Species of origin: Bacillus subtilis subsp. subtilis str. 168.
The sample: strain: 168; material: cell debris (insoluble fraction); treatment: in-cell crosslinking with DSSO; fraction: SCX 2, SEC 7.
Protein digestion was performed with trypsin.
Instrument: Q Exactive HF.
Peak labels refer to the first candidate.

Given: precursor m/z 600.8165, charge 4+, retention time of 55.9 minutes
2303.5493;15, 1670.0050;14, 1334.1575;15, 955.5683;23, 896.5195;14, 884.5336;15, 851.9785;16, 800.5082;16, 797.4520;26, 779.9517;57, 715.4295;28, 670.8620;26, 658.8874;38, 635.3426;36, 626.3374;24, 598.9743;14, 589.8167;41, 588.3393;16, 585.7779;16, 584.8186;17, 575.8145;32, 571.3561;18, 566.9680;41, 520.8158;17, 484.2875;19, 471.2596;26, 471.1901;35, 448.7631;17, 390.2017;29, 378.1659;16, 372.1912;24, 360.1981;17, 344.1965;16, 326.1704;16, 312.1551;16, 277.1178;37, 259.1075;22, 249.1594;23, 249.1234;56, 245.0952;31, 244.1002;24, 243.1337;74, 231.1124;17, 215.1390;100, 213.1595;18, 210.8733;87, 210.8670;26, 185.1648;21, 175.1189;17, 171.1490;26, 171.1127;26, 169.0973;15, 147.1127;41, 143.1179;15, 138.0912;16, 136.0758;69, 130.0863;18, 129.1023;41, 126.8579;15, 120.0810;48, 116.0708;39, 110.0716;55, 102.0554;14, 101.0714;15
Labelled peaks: y1 +K at 147.11; y4 +HSL at 484.29; y7 +EAI at 797.45; y8 +V at 896.52; y8^2 at 448.76; y12^2 at 584.82; y13^2 +T at 635.34; y14^2 +A at 670.86; b2 +EF at 277.12; b3 +I at 390.20; b5 +VV at 588.34; y1-H2O at 129.10; y1-NH3 at 130.09; y12-H2O^2 at 575.81; y13-H2O^2 at 626.34; b2-H2O at 259.11; b3-H2O at 372.19; b4-H2O at 471.26; a1 at 102.06; a2 at 249.12; internal-VDP at 312.16; immonium H at 110.07; immonium F at 120.08
ID: EFIVVDPM[Oxidation]LATGGSAVEAIHSLK
ID confidence: 90%
Could also be: -
PTMs: oxidation on M8
Formula: C107H174N26O34S
Theoretical neutral mass: 2399.2406 Da
Explained intensity: 36%
Species: Bacillus subtilis
Precursor neutral mass: 2399.237 Da
Stretches of unproven order: E1-F2, D6-L9, G12-A15, E17-I19, H20-L22